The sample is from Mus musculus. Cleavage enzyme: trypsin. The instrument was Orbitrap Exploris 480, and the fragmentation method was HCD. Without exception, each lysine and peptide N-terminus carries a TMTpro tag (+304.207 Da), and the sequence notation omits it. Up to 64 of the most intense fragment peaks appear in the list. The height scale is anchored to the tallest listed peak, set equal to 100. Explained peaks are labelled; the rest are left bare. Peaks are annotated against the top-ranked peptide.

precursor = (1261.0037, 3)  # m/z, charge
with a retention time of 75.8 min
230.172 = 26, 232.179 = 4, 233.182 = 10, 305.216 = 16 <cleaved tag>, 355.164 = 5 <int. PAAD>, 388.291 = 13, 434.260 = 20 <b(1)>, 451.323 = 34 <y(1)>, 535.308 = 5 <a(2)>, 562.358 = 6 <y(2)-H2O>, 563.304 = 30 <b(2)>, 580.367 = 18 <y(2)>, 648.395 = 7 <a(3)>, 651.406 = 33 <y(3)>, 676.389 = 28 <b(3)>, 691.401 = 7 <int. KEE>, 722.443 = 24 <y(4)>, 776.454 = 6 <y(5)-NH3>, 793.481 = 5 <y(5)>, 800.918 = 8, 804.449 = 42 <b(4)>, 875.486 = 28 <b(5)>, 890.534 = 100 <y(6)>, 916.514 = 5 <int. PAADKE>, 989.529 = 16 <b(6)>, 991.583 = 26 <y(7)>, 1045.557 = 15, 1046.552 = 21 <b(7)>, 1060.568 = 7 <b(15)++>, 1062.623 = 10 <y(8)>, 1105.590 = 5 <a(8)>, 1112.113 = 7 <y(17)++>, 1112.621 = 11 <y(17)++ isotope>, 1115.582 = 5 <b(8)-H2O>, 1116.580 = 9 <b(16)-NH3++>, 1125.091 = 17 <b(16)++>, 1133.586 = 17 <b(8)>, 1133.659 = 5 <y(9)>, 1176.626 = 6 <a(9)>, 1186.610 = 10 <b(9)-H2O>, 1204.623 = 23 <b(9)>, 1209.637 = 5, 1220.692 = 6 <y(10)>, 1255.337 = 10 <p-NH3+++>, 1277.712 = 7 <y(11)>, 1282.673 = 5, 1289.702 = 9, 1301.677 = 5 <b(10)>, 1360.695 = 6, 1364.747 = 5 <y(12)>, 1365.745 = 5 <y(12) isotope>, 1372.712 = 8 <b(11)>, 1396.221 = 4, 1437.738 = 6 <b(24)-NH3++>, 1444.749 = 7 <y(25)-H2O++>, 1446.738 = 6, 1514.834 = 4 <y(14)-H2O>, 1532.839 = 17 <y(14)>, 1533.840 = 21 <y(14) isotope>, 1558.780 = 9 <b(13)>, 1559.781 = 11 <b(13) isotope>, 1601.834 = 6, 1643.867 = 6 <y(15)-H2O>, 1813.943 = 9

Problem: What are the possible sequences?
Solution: {"EELQANGSAPAADKEEPASGSAATPAAAEK": "very high, 99%"}